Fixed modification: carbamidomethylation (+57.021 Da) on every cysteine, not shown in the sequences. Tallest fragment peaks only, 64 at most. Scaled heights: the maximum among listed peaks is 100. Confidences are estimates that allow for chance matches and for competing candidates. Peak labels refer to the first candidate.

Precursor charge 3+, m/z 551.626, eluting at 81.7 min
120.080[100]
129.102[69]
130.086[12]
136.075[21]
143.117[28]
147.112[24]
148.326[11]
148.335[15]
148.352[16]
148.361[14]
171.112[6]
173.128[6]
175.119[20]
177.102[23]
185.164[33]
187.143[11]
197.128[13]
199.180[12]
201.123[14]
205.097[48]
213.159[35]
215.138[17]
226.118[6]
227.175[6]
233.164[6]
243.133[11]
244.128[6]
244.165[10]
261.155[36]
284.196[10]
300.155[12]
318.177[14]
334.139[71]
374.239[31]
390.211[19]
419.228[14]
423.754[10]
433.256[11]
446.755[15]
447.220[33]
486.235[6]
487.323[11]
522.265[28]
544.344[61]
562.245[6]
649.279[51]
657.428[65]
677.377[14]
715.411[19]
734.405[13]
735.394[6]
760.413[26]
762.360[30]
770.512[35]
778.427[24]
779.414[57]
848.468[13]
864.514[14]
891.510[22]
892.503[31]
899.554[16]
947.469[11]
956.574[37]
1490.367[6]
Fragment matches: immonium F at 120.080; y1-H2O at 129.102; y1-NH3 at 130.086; immonium Y at 136.075; y1 at 147.112; y2-NH3 at 244.128; y2 at 261.155; y3 at 318.177; b3 at 433.256; y4 at 447.220; y5 at 562.245; y6 at 649.279; b5 at 677.377; b6-H2O at 760.413; y7 at 762.360; b6 at 778.427; b7 at 891.510
Peptide: YRLPFTLLSDEGNK - 99%
PTMs: none; Formula: C75H117N19O23; Intensity explained: 34%; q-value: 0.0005; Protein match: Peroxiredoxin Q, chloroplastic (PRX1, Q5S1S6); Protein's organism: Triticum aestivum; Measured neutral mass: 1651.856 Da; Order not fixed by the main ion series: Y1-L3, P4-F5
Probable co-eluting peptide: FGEIIGILNK [z=2] - b2 at 205.097; b3 at 334.139; y3 at 374.239; y4 at 487.323; y5 at 544.344; y6 at 657.428; y7 at 770.512; y8 at 899.554; y9 at 956.574

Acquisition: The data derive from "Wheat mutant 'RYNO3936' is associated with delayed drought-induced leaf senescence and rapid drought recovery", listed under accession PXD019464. Origin (species): Triticum aestivum. The sample: material: leaf. The proteins were cleaved with trypsin. The instrument was Orbitrap Fusion.